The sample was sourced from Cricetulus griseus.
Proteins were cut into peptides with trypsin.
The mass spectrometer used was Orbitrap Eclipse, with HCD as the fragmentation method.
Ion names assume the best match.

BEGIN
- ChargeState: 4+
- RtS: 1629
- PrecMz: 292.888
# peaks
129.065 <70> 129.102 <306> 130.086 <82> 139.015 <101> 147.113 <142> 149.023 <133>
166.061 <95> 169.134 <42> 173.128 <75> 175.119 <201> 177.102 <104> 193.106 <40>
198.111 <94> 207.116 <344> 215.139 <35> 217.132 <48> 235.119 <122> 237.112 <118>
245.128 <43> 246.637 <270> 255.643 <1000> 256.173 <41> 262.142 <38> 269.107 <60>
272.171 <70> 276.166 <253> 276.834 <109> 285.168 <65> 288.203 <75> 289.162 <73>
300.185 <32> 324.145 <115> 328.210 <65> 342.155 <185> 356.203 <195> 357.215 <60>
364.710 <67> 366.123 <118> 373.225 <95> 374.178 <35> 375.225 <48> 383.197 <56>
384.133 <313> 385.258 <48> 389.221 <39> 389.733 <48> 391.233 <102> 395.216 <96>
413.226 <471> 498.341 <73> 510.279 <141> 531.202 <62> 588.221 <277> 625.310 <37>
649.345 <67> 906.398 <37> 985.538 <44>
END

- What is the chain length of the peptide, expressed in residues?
  The peptide has 10 residues.

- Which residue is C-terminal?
  It is arginine (R).

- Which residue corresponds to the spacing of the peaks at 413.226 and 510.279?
  The step is 97.053; proline (P) has residue mass 97.053 and matches it.

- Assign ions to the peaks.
  175.119: y1, 276.166: y2, 413.226: y3, 207.116: y3++, 510.279: y4, 255.643: y4++, 625.310: y5, 129.065: b2, 395.216: y3-H2O, 198.111: y3-H2O++, 246.637: y4-H2O++, 235.119: int PH, 269.107: int HM, 342.155: int GFH, 384.133: int HMD, 531.202: int FHMD

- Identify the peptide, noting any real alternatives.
  AGFHMDPHTR
How sure: very strong

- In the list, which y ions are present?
  y1, y2, y3, y4 and y5.

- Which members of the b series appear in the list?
  b2.

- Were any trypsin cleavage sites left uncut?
  No.

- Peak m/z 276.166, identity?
  m/z 276.166 is due to y2, that is, the last 2 residues (TR), charge 1+.